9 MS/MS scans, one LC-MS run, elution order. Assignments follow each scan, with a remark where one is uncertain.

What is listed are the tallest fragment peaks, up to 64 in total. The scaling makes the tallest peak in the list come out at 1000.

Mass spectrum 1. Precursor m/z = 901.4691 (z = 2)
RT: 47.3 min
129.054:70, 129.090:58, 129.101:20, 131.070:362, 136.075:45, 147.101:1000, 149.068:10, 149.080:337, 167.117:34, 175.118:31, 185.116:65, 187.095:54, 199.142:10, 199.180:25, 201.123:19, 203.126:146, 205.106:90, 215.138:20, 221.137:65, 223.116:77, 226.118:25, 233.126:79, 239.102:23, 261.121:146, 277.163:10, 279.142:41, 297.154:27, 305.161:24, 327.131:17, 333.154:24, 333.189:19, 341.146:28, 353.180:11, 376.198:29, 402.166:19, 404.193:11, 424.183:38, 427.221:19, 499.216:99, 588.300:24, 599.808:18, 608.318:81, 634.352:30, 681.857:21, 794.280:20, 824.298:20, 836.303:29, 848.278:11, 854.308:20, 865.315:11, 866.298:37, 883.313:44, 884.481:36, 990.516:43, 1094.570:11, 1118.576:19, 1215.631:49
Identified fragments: 175.118 = y1 | 333.189 = y3 | 634.352 = y6 | 990.516 = y9 | 1118.576 = y10 | 1215.631 = y11 | 608.318 = y11²⁺ | 681.857 = y12²⁺ | 599.808 = y11-NH3²⁺
Match: PKVDFPQDQLSTLTGR
Estimated probability: 0.75

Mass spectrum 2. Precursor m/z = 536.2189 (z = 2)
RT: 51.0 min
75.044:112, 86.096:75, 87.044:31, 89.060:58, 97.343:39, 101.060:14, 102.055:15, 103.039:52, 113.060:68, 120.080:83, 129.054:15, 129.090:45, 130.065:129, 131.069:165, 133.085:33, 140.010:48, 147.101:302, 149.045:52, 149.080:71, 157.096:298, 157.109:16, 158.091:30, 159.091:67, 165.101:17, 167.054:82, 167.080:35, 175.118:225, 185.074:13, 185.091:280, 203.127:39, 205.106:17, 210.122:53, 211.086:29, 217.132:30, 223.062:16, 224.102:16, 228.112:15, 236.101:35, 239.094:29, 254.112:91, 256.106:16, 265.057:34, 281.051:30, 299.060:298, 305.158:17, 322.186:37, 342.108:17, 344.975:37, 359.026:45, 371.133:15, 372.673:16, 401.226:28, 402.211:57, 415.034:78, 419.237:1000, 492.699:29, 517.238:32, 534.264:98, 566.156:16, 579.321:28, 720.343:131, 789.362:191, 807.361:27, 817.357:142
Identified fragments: 175.118 = y1 | 322.186 = y2 | 419.237 = y3 | 534.264 = y4 | 720.343 = y5 | 492.699 = y7²⁺ | 185.091 = b2 | 157.109 = y1-H2O | 158.091 = y1-NH3 | 305.158 = y2-NH3 | 401.226 = y3-H2O | 402.211 = y3-NH3 | 517.238 = y4-NH3 | 789.362 = y6-H3PO4 | 167.080 = b2-H2O | 254.112 = b3-H3PO4 | 157.096 = a2 | 265.057 = internal-PS(ph) | 120.080 = immonium F | 159.091 = immonium W
Match: SPS(ph)WDPFR
Estimated probability: 0.90
Not ruled out: S(ph)PSWDPFR [0.05]
Share of listed intensity explained: 53%

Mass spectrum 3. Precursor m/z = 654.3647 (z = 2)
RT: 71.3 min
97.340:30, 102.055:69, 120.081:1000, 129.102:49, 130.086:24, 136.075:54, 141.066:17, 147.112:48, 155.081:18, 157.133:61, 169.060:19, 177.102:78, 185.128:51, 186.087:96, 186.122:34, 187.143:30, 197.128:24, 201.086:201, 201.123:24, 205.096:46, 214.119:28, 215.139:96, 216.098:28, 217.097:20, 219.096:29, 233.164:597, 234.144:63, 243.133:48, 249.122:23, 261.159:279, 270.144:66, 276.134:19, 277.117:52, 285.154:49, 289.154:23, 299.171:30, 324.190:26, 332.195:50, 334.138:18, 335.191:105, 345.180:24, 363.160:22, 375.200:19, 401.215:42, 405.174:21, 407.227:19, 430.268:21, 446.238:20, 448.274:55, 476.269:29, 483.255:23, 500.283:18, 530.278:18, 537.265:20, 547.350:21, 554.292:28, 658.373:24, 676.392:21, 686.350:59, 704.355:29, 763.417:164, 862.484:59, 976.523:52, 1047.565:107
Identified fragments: 147.112 = y1 | 234.144 = y2 | 335.191 = y3 | 448.274 = y4 | 676.392 = y6 | 763.417 = y7 | 862.484 = y8 | 976.523 = y9 | 1047.565 = y10 | 261.159 = b2 | 332.195 = b3 | 446.238 = b4 | 129.102 = y1-H2O | 130.086 = y1-NH3 | 430.268 = y4-H2O | 658.373 = y6-H2O | 233.164 = a2 | 157.133 = internal-LA-CO | 185.128 = internal-LA | 186.087 = internal-AN | 186.122 = internal-NV-CO | 187.143 = internal-LT-CO | 197.128 = internal-LT-H2O | 214.119 = internal-NV | 215.139 = internal-LT | 285.154 = internal-ANV | 299.171 = internal-LAN | 120.081 = immonium F
Match: FLANVST(fo)VLTSK
Estimated probability: 0.80
Not ruled out: FLANVS(fo)TVLTSK [0.10]

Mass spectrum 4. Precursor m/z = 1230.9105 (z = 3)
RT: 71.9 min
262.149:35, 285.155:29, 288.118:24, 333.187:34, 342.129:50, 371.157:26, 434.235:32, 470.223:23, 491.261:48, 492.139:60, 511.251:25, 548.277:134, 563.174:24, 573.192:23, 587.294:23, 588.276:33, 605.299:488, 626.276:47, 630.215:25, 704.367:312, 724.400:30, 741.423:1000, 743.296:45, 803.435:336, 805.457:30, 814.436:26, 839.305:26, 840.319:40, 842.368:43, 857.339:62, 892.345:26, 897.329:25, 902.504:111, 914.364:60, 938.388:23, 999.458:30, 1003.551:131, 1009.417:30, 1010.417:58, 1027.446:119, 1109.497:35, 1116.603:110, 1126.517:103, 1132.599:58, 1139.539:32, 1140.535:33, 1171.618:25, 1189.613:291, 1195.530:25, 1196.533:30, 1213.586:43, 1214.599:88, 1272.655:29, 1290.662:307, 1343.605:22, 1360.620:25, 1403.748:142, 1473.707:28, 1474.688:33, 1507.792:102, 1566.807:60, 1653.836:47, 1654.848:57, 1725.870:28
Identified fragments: 262.149 = y2 | 333.187 = y3 | 434.235 = y4 | 491.261 = y5 | 548.277 = y6 | 605.299 = y7 | 704.367 = y8 | 803.435 = y9 | 902.504 = y10 | 1003.551 = y11 | 1132.599 = y12 | 1189.613 = y13 | 1290.662 = y14 | 1403.748 = y15 | 1566.807 = y16 | 1653.836 = y17 | 285.155 = b3 | 511.251 = b5 | 626.276 = b6 | 857.339 = b8 | 914.364 = b9 | 1027.446 = b10 | 1126.517 = b11 | 1360.620 = b13 | 1473.707 = b14 | 587.294 = y7-H2O | 588.276 = y7-NH3 | 1272.655 = y14-H2O | 840.319 = b8-NH3 | 1010.417 = b10-NH3 | 1109.497 = b11-NH3 | 1195.530 = b12-H2O | 1196.533 = b12-NH3 | 999.458 = a10 | 288.118 = internal-TGE | 342.129 = internal-PED | 492.139 = internal-C(cam)SED | 573.192 = internal-PEDC(cam)A | 630.215 = internal-PEDC(cam)AG | 1654.848 = y17 iso1
Match: LGNPEDC(cam)AGIVSFLC(cam)SEDASYITGETVVVGGGTASR as its M+2 isotope
Estimated probability: 0.99
Share of listed intensity explained: 66%

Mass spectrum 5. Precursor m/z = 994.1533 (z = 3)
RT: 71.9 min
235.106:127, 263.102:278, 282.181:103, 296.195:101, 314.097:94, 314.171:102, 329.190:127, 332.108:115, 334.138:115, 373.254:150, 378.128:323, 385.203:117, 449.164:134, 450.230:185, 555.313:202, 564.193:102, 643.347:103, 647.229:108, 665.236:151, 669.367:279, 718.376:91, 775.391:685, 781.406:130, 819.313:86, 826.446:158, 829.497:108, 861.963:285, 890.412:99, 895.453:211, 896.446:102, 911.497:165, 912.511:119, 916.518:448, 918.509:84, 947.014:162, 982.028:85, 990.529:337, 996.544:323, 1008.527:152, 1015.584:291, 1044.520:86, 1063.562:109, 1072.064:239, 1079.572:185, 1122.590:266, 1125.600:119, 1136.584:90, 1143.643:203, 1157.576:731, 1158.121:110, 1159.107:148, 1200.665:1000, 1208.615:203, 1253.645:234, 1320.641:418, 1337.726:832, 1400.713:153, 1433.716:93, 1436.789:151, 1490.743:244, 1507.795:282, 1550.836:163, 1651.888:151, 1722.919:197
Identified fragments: 373.254 = y3 | 829.497 = y8 | 916.518 = y9 | 1015.584 = y10 | 1143.643 = y11 | 1200.665 = y12 | 1337.726 = y13 | 669.367 = y13²⁺ | 1436.789 = y14 | 1550.836 = y15 | 1651.888 = y16 | 826.446 = y16²⁺ | 1722.919 = y17 | 861.963 = y17²⁺ | 911.497 = y18²⁺ | 947.014 = y19²⁺ | 990.529 = y20²⁺ | 1072.064 = y21²⁺ | 1122.590 = y22²⁺ | 1158.121 = y23²⁺ | 1208.615 = y24²⁺ | 334.138 = b3 | 449.164 = b4 | 564.193 = b5 | 665.236 = b6 | 982.028 = y20-NH3²⁺ | 1063.562 = y21-NH3²⁺ | 647.229 = b6-H2O | 819.313 = b8-H2O | 235.106 = internal-DF-CO | 263.102 = internal-DF | 314.097 = internal-DDT-H2O | 332.108 = internal-DDT | 378.128 = internal-DFD
Match: ADFDDTATYSAVATNVHGQVSTNAAVVVR as its M+1 isotope
Estimated probability: 0.99
Share of listed intensity explained: 57%

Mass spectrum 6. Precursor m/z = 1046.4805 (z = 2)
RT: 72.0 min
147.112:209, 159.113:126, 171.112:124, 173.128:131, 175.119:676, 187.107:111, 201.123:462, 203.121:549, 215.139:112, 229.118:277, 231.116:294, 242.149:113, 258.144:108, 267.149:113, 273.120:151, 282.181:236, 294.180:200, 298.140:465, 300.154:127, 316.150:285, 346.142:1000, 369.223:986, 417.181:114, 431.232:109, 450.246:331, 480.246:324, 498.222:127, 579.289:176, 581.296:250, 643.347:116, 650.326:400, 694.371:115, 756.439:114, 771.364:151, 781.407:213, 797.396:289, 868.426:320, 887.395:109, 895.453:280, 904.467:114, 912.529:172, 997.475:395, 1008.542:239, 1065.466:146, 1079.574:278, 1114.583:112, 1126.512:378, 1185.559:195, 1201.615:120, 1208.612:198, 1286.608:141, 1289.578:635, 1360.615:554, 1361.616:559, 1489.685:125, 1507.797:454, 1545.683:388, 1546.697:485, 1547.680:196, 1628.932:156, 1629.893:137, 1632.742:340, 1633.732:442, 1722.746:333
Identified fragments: 175.119 = y1 | 450.246 = y3 | 579.289 = y4 | 650.326 = y5 | 797.396 = y6 | 868.426 = y7 | 997.475 = y8 | 1126.512 = y9 | 1289.578 = y10 | 1360.615 = y11 | 1545.683 = y13 | 1632.742 = y14 | 231.116 = b2 | 346.142 = b3 | 203.121 = a2 | 258.144 = internal-LSG | 273.120 = internal-SGQ | 298.140 = internal-DLS-H2O | 316.150 = internal-DLS | 1361.616 = y11 iso1 | 1546.697 = y13 iso1 | 1633.732 = y14 iso1
Match: MVDLSGQAYEEAFAEFQR as its M+1 isotope
Estimated probability: 0.99
Share of listed intensity explained: 52%

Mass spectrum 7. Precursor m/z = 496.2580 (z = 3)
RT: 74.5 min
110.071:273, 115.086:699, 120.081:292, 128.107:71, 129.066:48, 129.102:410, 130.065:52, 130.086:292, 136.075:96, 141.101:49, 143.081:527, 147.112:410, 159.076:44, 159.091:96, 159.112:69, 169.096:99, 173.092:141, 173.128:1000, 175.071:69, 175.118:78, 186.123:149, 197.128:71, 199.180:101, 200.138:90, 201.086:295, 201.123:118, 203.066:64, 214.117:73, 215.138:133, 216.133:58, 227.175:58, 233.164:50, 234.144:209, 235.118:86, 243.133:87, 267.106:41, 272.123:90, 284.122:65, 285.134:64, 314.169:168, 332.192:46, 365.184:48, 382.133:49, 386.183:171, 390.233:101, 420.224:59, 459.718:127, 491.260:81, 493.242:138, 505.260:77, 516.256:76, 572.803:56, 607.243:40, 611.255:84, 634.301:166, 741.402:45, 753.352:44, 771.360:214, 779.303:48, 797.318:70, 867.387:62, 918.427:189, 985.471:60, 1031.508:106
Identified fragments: 147.112 = y1 | 390.233 = y4 | 505.260 = y5 | 634.301 = y6 | 771.360 = y7 | 386.183 = y7²⁺ | 918.427 = y8 | 459.718 = y8²⁺ | 1031.508 = y9 | 516.256 = y9²⁺ | 572.803 = y10²⁺ | 143.081 = b2 | 214.117 = b3 | 129.102 = y1-H2O | 130.086 = y1-NH3 | 753.352 = y7-H2O | 115.086 = a2 | 186.123 = a3 | 173.092 = internal-AE-CO | 199.180 = internal-IL-CO | 201.086 = internal-AE | 215.138 = internal-EI-CO | 227.175 = internal-IL | 243.133 = internal-EI | 267.106 = internal-HE | 272.123 = internal-AAE | 285.134 = internal-FH | 314.169 = internal-AEI | 382.133 = internal-HED | 110.071 = immonium H | 120.081 = immonium F
Match: AAAEILFHEDGSVK
Estimated probability: 0.98
Share of listed intensity explained: 63%

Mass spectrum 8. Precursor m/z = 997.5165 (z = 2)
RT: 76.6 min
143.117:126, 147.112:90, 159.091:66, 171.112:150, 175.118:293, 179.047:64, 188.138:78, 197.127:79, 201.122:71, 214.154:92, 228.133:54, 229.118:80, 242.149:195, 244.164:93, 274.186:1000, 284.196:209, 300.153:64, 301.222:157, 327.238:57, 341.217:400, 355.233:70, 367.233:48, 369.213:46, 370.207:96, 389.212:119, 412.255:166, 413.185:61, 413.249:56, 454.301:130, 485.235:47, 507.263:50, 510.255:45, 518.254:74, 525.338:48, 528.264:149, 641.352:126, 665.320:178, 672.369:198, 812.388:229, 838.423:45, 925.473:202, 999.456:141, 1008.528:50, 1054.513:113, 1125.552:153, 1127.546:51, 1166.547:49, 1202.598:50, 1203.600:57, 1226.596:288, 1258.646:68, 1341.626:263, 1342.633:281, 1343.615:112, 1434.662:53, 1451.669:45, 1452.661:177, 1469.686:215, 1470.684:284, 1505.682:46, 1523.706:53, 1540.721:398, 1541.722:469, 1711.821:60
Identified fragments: 175.118 = y1 | 274.186 = y2 | 389.212 = y3 | 518.254 = y4 | 665.320 = y5 | 812.388 = y6 | 925.473 = y7 | 1054.513 = y8 | 1125.552 = y9 | 1226.596 = y10 | 1341.626 = y11 | 1469.686 = y12 | 1540.721 = y13 | 171.112 = b2 | 284.196 = b3 | 454.301 = b4 | 525.338 = b5 | 1451.669 = y12-H2O | 1452.661 = y12-NH3 | 1523.706 = y13-NH3 | 143.117 = a2 | 214.154 = internal-K(ac)A-CO | 242.149 = internal-K(ac)A | 341.217 = internal-GLK(ac) | 355.233 = internal-LK(ac)A | 370.207 = internal-K(ac)AQ | 412.255 = internal-GLK(ac)A | 485.235 = internal-K(ac)AQD | 1342.633 = y11 iso1 | 1470.684 = y12 iso1 | 1541.722 = y13 iso1
Match: IGLK(ac)AQDTAELFFEDVR
Estimated probability: 0.90
Share of listed intensity explained: 72%

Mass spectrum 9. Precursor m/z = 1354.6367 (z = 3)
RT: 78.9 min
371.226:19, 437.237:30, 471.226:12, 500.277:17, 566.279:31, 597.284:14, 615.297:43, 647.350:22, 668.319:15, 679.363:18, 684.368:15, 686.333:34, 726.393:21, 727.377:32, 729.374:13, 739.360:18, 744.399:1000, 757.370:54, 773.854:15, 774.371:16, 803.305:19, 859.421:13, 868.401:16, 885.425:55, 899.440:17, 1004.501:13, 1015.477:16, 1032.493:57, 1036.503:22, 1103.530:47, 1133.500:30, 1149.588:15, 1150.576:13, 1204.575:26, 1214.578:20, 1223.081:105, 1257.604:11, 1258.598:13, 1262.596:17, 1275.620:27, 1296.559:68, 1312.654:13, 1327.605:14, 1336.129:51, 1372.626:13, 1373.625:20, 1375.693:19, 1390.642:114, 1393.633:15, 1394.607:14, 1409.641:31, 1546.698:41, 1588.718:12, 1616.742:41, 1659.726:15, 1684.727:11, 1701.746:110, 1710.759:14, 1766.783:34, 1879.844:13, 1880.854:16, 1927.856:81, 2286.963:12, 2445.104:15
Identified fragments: 647.350 = y5 | 744.399 = y6 | 859.421 = y7 | 1133.500 = y9 | 1296.559 = y10 | 1409.641 = y11 | 1546.698 = y12 | 773.854 = y12²⁺ | 1766.783 = y14 | 1879.844 = y15 | 1223.081 = y20²⁺ | 1336.129 = y22²⁺ | 1393.633 = y23²⁺ | 1588.718 = y27²⁺ | 371.226 = b3 | 615.297 = b5 | 686.333 = b6 | 757.370 = b7 | 885.425 = b8 | 1032.493 = b9 | 1103.530 = b10 | 1204.575 = b11 | 1275.620 = b12 | 1390.642 = b13 | 1616.742 = b15 | 726.393 = y6-H2O | 727.377 = y6-NH3 | 1327.605 = y22-NH3²⁺ | 597.284 = b5-H2O | 668.319 = b6-H2O | 739.360 = b7-H2O | 868.401 = b8-NH3 | 1015.477 = b9-NH3 | 1257.604 = b12-H2O | 1258.598 = b12-NH3 | 1372.626 = b13-H2O | 1373.625 = b13-NH3 | 729.374 = a7 | 1004.501 = a9 | 437.237 = internal-EPPL | 566.279 = internal-PPLEE | 679.363 = internal-PPLEEL | 1880.854 = y15 iso1
Match: KEIEDAAQFATADPEPPLEELGYHIYC(cam)NDPPFEVR as its M+1 isotope
Estimated probability: 0.99
Share of listed intensity explained: 82%

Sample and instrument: The analysed material came from Sus scrofa domesticus. Heart tissue minced, Triton X-100 extraction into pellet (myofilaments) and supernatant, SDS solubilisation, FASP digestion, C18/SCX stage-tip fractionation; nanoLC-MS/MS on Q Exactive, C18 column, data-dependent acquisition, positive mode. Experimental condition: material: heart tissue (left ventricle); treatment: control (normobaric ventilation); extract: Triton X-100 insoluble pellet (myofilaments). The protease used was trypsin. The instrument was Q Exactive, and the fragmentation method was HCD.